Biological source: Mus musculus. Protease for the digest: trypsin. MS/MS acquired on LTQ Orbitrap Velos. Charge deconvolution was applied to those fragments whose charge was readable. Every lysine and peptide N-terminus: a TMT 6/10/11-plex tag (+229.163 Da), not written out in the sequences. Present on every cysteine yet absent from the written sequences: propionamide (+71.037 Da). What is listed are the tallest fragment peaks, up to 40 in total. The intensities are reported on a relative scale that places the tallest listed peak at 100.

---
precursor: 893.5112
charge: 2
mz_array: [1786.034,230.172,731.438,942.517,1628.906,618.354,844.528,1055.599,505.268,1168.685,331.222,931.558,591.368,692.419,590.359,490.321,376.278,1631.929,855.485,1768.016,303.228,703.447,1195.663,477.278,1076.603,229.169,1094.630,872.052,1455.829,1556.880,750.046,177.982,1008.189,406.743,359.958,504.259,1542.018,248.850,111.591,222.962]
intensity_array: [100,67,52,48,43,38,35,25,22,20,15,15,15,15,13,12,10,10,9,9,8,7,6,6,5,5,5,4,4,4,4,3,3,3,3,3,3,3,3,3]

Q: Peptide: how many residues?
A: Residue count: 11.

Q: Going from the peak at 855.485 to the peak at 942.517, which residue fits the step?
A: The difference is 87.032, which corresponds to serine (S), residue mass 87.032.

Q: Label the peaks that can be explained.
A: 376.28 is y1 | 490.32 is y2 | 591.37 is y3 | 692.42 is y4 | 855.49 is y5 | 942.52 is y6 | 1055.60 is y7 | 1168.69 is y8 | 1455.83 is y10 | 331.22 is b1 | 505.27 is b2 | 618.35 is b3 | 731.44 is b4 | 844.53 is b5 | 931.56 is b6 | 1094.63 is b7 | 1195.66 is b8 | 1076.60 is b7-H2O | 303.23 is a1 | 477.28 is a2 | 590.36 is a3 | 703.45 is a4 | 1786.03 is precursor | 230.17 is intact tag

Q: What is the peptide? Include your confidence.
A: TCLLISYTTNK - 0.99

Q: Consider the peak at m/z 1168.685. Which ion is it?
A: What appears at m/z 1168.685 is y8, namely the last 8 residues (LISYTTNK), charge 1+.

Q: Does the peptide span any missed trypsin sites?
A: Zero.